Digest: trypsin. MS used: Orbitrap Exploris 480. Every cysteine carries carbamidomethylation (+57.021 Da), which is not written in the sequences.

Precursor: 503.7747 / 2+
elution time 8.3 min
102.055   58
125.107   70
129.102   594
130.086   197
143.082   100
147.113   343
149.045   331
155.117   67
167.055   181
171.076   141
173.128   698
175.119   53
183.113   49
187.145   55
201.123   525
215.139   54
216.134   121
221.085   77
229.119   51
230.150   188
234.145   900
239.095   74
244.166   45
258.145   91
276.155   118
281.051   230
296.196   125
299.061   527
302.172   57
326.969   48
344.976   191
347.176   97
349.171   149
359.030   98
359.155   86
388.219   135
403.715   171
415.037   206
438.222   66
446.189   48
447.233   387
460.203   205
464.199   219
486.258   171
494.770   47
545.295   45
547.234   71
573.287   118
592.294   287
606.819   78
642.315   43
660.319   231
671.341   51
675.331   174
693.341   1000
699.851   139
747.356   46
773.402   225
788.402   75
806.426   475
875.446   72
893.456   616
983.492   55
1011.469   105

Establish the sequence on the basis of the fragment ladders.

The precursor sits at m/z 503.7747 with charge 2+, so the neutral mass is 1005.535 Da.

The y-ion series, read from the C-terminus, with a start of 19.018 (water plus a proton):
y1 147.113: +128.095 = K
y2 234.145: +87.032 = S
y3 349.171: +115.026 = D
y4 464.199: +115.028 = D
y5 592.294: +128.095 = K
y6 693.341: +101.047 = T
y7 806.426: +113.085 = L/I
y8 893.456: +87.030 = S
MH+ minus the last y ion: 113.09 = L/I

Here is the b series, read from the N-terminus and starting from a proton (1.007):
b2 201.123: +200.116 = a gap that fits L/I + S, or T + V (order open)
b(n) 773.402: +572.279 = residues not identified by this step
Last b -> MH+ - H2O (whole peptide): 215.13 = a gap that fits K + S (order open)

The peptide in the match is LSITKDDSK, at 1005.534 Da by calculation. Note that the steps do not separate L from I.

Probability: 99%
Explained peaks:
- 129.10: y(1)-H2O
- 130.09: y(1)-NH3
- 147.11: y(1)
- 173.13: a(2)
- 183.11: b(2)-H2O
- 187.15: int IT-CO
- 201.12: b(2)
- 215.14: int IT
- 216.13: y(2)-H2O
- 230.15: int TK
- 234.15: y(2)
- 296.20: b(3)-H2O
- 302.17: int SIT
- 347.18: y(6)++
- 349.17: y(3)
- 359.16: int KDD
- 403.72: y(7)++
- 438.22: y(8)-H2O++
- 446.19: y(4)-H2O
- 447.23: y(8)++
- 460.20: int TKDD
- 464.20: y(4)
- 494.77: parent-H2O++
- 592.29: y(5)
- 675.33: y(6)-H2O
- 693.34: y(6)
- 773.40: b(7)
- 806.43: y(7)
- 875.45: y(8)-H2O
- 893.46: y(8)